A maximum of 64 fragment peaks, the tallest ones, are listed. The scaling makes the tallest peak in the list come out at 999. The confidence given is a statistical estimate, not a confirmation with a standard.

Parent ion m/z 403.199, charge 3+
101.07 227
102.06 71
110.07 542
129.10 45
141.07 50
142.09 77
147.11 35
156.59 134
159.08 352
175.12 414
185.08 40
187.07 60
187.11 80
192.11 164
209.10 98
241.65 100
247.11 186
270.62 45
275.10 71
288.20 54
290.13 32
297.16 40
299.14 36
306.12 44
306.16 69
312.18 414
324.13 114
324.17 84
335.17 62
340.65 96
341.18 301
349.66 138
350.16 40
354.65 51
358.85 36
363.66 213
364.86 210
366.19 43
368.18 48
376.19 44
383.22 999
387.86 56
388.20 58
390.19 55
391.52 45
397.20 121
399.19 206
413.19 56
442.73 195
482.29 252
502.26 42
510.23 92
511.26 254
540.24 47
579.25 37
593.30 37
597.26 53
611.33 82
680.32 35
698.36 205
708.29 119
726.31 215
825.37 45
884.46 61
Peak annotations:
175.12 y1
312.18 y2
156.59 y2^2
383.22 y3
192.11 y3^2
482.29 y4
241.65 y4^2
611.33 y5
698.36 y6
884.46 y7
442.73 y7^2
511.26 y8^2
341.18 y8^3
364.86 y9^3
187.07 b2
510.23 b4
597.26 b5
299.14 b5^2
726.31 b6
363.66 b6^2
825.37 b7
413.19 b7^2
366.19 y3-NH3
502.26 y8-H2O^2
306.12 b3-H2O
247.11 b4-NH3^2
579.25 b5-H2O
290.13 b5-H2O^2
708.29 b6-H2O
354.65 b6-H2O^2
159.08 a2
397.20 prec-H2O^3
209.10 int AH
540.24 int HK[Carboxymethyl]SE
102.06 E immonium
110.07 H immonium
Sequences that fit:
- DAHK[Carboxymethyl]SEVAHR - 75%
Measured neutral mass: 1206.575 Da

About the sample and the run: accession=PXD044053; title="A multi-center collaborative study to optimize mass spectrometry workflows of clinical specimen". Sample organism: Homo sapiens. Protease used: trypsin. Peptides were fragmented with HCD.